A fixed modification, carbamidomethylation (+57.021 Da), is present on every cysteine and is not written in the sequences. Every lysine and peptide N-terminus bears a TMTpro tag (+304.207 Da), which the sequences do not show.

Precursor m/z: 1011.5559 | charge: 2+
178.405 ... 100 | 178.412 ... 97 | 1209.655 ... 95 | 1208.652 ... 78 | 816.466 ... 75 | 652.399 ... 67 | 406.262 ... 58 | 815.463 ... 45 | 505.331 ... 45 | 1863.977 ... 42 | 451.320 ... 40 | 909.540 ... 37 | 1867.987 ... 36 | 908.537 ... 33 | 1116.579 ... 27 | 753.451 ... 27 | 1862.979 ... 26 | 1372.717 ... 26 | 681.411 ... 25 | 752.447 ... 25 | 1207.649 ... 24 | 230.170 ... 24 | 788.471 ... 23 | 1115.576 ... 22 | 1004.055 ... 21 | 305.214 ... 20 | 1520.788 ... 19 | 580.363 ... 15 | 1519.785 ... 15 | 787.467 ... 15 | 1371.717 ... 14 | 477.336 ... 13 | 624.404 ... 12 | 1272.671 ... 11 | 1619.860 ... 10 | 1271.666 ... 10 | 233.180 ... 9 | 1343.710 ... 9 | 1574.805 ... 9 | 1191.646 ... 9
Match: TVFYPSDGVATEK
Chance of being right: 0.99
Other possibilities: nothing close
Mods: only the fixed ones; Share of listed intensity explained: 36%; Backbone bonds with an ion: 9 of 12; Protein: Transketolase (TKT, P29401); Position in protein: 444-456; Taxon: Homo sapiens
Identified fragments: 305.21: tag ion, 406.26: b1, 451.32: y1, 477.34: a2, 505.33: b2, 580.36: y2, 624.40: a3, 652.40: b3, 681.41: y3, 752.45: y4, 787.47: a4, 815.46: b4, 908.54: y6, 909.54: y6 13C, 1207.65: y9

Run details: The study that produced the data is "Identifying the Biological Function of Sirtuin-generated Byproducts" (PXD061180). The biological material was derived from Homo sapiens. Recorded for this sample: strain: HCT116; material: cell lysate; extract: soluble fraction after 48-58 °C heat gradient; multiplexed treatments: water control, O-acetyl-ADP-ribose, ADP-ribose, nicotinamide, NAD, AMP (1 mM each). Proteolysis was carried out with trypsin. Acquired on Orbitrap Fusion Lumos with HCD.